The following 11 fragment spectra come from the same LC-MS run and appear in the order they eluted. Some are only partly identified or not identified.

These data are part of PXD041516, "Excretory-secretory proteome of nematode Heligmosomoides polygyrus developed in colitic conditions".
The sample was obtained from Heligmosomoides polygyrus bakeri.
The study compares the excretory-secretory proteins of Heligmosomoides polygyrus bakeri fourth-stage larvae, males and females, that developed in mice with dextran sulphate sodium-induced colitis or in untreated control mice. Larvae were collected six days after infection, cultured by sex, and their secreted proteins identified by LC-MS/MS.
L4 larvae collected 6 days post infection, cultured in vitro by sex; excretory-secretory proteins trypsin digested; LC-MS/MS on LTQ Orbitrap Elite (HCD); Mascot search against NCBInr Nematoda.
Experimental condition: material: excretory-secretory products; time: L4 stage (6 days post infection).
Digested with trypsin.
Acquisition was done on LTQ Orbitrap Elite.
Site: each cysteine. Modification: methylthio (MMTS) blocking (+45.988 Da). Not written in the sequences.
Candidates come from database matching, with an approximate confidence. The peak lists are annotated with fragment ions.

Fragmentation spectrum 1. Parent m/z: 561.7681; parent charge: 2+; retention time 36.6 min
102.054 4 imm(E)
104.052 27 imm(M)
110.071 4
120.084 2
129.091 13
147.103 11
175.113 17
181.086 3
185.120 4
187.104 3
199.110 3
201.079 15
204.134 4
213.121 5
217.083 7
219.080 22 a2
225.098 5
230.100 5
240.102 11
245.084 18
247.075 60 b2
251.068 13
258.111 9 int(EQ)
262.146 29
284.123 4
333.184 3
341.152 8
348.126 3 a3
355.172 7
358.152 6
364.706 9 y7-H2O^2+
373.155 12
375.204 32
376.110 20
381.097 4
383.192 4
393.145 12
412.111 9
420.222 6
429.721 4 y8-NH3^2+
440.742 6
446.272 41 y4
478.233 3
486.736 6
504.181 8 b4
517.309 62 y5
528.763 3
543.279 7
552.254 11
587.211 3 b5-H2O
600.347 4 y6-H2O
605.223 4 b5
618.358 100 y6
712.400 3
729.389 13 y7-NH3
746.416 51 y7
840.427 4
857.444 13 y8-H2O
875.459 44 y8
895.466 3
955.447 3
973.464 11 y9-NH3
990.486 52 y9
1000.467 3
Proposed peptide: MDEQTAAISR picked at isotope +1 - 99%
PTMs: none | Theoretical neutral mass: 1120.5183 Da | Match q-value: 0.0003 | Precursor neutral mass: 1121.522 Da (M+1 peak) | Order not fixed by the main ion series: A7-R10

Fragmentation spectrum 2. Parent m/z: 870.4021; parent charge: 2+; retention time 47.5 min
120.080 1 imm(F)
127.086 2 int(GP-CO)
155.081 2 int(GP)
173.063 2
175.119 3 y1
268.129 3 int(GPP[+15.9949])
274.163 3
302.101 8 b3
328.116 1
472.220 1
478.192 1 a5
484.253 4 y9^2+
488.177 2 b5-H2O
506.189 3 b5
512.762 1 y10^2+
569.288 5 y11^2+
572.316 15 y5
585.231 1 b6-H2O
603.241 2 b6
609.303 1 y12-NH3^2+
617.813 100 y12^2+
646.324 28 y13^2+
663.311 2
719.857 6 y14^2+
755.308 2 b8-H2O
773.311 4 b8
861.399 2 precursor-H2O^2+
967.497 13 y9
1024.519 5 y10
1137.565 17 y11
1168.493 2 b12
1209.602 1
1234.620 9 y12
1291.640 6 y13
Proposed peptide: DGEFGPP[+15.9949]GPP[+15.9949]GQP[+15.9949]GQVR - 70%
Precursor neutral mass: 1738.790 Da

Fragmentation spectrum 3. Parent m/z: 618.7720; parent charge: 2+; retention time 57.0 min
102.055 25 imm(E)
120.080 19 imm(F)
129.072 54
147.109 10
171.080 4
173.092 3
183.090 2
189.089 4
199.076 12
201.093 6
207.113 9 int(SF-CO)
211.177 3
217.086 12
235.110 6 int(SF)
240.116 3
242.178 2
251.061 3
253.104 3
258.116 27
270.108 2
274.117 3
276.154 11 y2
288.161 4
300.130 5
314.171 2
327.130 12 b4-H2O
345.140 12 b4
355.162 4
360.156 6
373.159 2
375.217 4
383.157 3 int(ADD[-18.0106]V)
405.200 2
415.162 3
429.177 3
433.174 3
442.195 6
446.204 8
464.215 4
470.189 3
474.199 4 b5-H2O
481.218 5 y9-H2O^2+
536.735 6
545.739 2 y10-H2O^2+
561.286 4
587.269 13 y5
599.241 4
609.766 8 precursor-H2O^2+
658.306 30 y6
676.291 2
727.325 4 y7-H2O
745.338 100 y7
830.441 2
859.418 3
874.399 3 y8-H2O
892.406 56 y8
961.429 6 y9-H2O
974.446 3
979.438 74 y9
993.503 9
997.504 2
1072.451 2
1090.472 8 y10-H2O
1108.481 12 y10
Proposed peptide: GAESFSADD[-18.0106]VEK - 50%; else GAESFSAD[-18.0106]DVEK - 35%
Too few site-determining ions to place the modification firmly.
Precursor neutral mass: 1235.529 Da

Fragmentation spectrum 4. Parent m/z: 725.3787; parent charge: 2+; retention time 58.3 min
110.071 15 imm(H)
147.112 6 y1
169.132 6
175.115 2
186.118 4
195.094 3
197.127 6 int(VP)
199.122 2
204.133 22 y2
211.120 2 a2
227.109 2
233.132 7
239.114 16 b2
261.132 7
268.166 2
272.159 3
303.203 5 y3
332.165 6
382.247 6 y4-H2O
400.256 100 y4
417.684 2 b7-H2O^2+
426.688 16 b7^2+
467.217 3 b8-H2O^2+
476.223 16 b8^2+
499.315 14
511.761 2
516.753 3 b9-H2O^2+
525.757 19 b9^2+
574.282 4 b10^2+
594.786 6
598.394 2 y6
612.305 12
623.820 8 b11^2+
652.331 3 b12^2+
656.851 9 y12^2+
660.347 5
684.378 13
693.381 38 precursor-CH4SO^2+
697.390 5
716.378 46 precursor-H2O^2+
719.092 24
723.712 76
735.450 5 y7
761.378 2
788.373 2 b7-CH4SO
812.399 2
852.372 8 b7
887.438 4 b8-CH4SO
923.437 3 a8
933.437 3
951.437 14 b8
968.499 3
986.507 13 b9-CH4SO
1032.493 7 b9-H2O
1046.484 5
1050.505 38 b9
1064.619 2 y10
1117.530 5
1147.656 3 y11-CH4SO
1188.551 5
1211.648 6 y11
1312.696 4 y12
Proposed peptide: HTM[+15.9949]ESLHVVPVGK - 75%
Precursor neutral mass: 1448.743 Da

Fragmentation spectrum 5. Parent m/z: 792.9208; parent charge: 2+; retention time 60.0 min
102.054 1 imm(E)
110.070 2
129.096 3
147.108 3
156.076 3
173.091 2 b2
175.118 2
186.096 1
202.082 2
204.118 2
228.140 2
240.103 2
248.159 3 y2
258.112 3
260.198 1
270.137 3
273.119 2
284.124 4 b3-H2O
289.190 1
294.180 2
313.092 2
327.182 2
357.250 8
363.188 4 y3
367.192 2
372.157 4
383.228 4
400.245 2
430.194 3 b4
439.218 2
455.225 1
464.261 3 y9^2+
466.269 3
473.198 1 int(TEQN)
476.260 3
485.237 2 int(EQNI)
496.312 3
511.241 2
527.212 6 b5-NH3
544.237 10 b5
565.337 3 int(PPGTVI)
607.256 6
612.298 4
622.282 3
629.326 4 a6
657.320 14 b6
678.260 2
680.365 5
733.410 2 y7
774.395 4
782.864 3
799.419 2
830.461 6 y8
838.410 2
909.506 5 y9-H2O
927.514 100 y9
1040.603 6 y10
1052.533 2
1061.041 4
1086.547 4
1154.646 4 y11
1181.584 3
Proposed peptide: ATEQNIPPGTVIDTK picked at isotope +1 - 99%
PTMs: none | Theoretical neutral mass: 1582.8203 Da | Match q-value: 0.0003 | Precursor neutral mass: 1583.827 Da (M+1 peak) | Order not fixed by the main ion series: A1-T2, E3-Q4, G9-I12, T14-K15

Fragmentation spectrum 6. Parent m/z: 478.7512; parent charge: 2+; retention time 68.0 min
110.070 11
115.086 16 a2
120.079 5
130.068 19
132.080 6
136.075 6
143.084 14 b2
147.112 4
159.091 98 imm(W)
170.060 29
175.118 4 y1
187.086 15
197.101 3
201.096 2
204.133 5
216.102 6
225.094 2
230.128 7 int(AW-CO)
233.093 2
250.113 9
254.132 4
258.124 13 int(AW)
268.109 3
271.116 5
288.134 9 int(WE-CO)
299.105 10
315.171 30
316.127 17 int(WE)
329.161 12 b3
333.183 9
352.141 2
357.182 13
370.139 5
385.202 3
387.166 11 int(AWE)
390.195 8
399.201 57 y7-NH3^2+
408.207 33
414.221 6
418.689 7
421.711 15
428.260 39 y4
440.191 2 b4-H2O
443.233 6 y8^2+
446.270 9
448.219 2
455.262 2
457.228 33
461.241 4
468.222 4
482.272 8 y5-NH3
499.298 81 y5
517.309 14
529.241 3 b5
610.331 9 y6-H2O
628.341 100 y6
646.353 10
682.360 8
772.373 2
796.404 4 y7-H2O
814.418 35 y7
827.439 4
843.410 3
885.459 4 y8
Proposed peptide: AAWEALGT[-18.0106]R - 90%
PTMs: dehydration on T8 | Theoretical neutral mass: 955.4876 Da | Precursor neutral mass: 955.488 Da | Order not fixed by the main ion series: L6-T8

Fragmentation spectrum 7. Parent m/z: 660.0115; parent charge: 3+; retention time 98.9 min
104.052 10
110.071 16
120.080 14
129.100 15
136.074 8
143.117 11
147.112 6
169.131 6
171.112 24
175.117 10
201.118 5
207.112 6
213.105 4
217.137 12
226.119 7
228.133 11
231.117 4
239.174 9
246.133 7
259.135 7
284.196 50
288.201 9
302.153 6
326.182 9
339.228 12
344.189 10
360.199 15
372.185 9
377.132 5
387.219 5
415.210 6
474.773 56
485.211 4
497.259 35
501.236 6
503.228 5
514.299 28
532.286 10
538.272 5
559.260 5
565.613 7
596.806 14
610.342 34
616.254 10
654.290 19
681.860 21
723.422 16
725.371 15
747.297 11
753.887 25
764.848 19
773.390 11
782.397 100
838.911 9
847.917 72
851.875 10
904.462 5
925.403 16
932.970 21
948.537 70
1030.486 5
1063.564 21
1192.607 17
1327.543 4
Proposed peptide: no reliable match
Precursor neutral mass: 1977.013 Da

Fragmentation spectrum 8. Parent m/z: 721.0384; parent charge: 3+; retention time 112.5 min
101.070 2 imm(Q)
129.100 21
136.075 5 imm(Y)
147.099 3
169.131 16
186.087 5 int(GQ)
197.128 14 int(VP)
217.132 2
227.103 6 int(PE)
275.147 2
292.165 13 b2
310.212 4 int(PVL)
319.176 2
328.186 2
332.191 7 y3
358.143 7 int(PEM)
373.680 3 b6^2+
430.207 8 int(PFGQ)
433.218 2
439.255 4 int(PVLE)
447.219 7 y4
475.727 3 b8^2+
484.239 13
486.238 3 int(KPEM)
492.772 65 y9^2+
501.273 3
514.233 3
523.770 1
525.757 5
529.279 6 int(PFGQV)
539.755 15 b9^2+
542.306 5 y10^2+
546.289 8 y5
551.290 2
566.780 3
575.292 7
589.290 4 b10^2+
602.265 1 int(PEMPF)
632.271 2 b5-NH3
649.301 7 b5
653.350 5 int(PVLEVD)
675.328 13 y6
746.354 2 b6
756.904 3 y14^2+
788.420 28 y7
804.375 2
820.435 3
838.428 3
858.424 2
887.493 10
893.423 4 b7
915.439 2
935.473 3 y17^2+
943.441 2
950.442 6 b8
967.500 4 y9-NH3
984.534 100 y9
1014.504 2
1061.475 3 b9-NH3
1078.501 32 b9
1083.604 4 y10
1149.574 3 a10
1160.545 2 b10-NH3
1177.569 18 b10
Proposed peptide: YKPEMPFGQVPVLEVDGQK - 75%
Precursor neutral mass: 2160.093 Da

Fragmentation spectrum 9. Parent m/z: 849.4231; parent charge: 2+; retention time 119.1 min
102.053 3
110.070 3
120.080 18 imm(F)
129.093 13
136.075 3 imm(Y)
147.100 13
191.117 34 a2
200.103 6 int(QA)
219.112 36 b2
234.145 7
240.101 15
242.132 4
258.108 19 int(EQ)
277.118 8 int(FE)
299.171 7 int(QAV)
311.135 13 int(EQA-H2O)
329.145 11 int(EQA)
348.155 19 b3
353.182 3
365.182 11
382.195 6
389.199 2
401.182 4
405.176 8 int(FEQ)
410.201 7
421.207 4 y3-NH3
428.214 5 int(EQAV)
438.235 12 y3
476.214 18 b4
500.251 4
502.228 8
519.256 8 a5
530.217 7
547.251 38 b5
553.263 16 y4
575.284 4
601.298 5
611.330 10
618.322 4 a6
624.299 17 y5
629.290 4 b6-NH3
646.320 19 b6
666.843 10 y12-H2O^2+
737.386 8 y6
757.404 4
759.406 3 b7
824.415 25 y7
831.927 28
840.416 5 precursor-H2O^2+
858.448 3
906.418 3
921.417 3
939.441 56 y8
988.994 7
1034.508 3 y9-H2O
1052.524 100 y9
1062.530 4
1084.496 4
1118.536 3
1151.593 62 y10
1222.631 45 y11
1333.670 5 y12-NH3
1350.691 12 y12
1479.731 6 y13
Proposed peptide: AFEQAVIDSLADQYK - 99%
PTMs: none | Theoretical neutral mass: 1696.8308 Da | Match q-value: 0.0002 | Precursor neutral mass: 1696.832 Da | Order not fixed by the main ion series: A1-F2, Q13-K15

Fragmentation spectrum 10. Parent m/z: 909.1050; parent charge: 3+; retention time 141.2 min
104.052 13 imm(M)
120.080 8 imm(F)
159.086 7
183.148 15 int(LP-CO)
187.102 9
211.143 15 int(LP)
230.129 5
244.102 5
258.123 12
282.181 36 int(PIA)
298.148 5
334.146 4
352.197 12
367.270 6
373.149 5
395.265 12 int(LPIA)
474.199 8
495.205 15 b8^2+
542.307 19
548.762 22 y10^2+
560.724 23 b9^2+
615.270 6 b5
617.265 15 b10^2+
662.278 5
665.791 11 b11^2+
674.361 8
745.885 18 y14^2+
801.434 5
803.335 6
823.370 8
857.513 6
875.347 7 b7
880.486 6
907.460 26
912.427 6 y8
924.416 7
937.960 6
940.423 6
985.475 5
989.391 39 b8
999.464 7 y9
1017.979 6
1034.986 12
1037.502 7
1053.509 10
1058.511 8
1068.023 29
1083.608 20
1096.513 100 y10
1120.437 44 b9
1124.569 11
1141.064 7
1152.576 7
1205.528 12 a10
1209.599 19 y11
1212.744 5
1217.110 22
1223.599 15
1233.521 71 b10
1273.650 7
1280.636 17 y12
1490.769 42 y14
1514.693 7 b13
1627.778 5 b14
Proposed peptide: RDVEDMENMLPIALPSSSELSDFK picked at isotope +2 - 90%
PTMs: none | Theoretical neutral mass: 2722.2830 Da | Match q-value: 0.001 | Precursor neutral mass: 2724.293 Da (M+2 peak) | Order not fixed by the main ion series: R1-D5, M6-E7, S17-K24

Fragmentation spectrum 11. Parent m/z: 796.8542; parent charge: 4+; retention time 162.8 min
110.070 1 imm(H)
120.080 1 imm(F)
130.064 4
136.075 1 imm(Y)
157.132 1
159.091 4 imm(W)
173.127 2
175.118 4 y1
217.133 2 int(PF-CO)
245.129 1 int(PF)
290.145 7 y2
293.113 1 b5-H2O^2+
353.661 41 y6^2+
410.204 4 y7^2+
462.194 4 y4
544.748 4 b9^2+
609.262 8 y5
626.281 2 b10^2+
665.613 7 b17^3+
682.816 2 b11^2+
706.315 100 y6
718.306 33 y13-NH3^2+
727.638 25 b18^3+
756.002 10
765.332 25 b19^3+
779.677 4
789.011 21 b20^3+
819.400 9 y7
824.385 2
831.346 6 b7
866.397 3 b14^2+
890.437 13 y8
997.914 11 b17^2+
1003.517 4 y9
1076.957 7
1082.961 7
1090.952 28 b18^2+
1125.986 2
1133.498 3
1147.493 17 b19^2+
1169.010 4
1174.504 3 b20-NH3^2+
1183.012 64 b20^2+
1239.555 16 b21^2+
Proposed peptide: DRESDDLKEYLTEHCGGWLAIPFGDDR picked at isotope +1 - 90%
PTMs: only the fixed ones | Theoretical neutral mass: 3182.4073 Da | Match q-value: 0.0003 | Precursor neutral mass: 3183.388 Da (M+1 peak) | Order not fixed by the main ion series: D1-L7, K8-E9, T12-H14, C15-G17, G24-D25